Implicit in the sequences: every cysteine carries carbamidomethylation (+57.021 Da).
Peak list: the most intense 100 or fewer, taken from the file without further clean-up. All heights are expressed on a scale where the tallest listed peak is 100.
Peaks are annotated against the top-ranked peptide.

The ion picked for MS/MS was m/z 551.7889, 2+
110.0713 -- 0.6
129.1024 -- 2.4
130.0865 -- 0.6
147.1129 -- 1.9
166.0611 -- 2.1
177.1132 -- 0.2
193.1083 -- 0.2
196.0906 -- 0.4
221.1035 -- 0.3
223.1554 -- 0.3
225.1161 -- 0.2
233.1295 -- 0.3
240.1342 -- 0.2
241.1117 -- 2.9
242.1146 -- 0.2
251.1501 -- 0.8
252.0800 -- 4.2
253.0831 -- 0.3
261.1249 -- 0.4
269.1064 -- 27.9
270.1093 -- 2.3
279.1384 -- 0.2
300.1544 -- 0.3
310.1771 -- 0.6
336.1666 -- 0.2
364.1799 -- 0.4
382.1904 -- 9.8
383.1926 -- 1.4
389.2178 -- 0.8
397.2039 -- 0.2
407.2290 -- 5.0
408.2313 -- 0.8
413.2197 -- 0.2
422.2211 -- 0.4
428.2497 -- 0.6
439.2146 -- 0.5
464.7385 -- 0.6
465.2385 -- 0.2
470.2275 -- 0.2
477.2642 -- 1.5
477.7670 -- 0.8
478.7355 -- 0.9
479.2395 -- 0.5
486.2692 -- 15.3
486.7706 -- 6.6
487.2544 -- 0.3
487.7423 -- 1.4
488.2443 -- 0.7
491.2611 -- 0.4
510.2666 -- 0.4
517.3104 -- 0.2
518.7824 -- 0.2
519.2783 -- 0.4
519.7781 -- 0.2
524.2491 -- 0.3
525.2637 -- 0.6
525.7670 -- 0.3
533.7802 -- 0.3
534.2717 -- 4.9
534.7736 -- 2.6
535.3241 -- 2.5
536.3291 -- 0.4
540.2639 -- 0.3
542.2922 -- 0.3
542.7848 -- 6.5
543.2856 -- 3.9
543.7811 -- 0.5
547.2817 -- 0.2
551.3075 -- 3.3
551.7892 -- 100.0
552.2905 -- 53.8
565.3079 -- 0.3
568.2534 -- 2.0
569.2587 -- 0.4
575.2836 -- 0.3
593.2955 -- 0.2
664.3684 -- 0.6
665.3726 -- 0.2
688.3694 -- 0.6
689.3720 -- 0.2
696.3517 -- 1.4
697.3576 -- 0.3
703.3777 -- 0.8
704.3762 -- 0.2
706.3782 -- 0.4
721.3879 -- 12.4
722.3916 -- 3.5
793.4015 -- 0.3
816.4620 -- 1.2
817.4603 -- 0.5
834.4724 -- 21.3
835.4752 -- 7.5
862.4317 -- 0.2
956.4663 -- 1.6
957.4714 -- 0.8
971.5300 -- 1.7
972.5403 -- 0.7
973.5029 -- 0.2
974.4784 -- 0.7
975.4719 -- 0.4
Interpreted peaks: imm H = 110.0713, y(1)-H2O = 129.1024, y(1)-NH3 = 130.0865, y(1) = 147.1129, HL-CO internal = 223.1554, PY-CO internal = 233.1295, a(2) = 241.1117, a(2) isotope = 242.1146, HL internal = 251.1501, PY internal = 261.1249, b(2) = 269.1064, b(2) isotope = 270.1093, LGE internal = 300.1544, y(2) = 310.1771, b(3)-H2O = 364.1799, b(3) = 382.1904, b(3) isotope = 383.1926, y(3)-H2O = 389.2178, b(7)^2+ = 397.2039, y(3) = 407.2290, y(3) isotope = 408.2313, LGEK internal = 428.2497, b(4) = 439.2146, b(8)-NH3^2+ = 470.2275, y(8)-H2O^2+ = 477.2642, y(8)-H2O^2+ isotope = 477.7670, b(8)^2+ = 478.7355, b(8)^2+ isotope = 479.2395, y(8)^2+ = 486.2692, y(8)^2+ isotope = 486.7706, y(4)-H2O = 517.3104, y(4) = 535.3241, y(4) isotope = 536.3291, a(5) = 540.2639, prec-H2O^2+ = 542.7848, prec-H2O^2+ isotope = 543.2856, prec^2+ = 551.7892, prec^2+ isotope = 552.2905, b(5) = 568.2534, b(5) isotope = 569.2587, y(5) = 664.3684, y(5) isotope = 665.3726, b(6) = 696.3517, b(6) isotope = 697.3576, y(6)-H2O = 703.3777, y(6)-H2O isotope = 704.3762, y(6) = 721.3879, y(6) isotope = 722.3916, b(7) = 793.4015, y(7)-H2O = 816.4620, y(7)-H2O isotope = 817.4603, y(7) = 834.4724, y(7) isotope = 835.4752, b(8) = 956.4663, b(8) isotope = 957.4714, y(8) = 971.5300, y(8) isotope = 972.5403
Rank 1: MHLGEKPYK
Confidence in the match: very high
Modifications: none; Chemical formula: C50H79N13O13S; Theoretical neutral mass: 1101.5641 Da; Matched intensity: 91%; Backbone bonds with an ion: 8 of 8; Stretches of unproven order: none

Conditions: Recorded for this sample: run type: standard. Peptide fragmentation: HCD. Material: synthetic peptides.